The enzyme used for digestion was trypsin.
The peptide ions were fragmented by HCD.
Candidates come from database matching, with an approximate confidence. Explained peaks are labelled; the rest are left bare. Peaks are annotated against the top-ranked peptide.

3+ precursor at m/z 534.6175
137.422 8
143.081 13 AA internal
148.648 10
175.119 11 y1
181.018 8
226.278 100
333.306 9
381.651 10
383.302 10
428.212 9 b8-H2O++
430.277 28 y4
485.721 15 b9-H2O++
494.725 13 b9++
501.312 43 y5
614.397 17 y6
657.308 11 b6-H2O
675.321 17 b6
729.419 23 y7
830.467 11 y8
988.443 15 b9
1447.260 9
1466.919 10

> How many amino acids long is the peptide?
15 amino acid residues.

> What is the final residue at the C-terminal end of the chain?
R = arginine.

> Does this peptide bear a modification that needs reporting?
No reportable modification.

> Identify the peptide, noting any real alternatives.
{"LHHADTPTDLAALAR": "99%"}

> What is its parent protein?
Bms1-type G domain-containing protein (CHLRE_16g673700v5, A0A2K3CVJ5, Chlamydomonas reinhardtii), residues 254 to 268.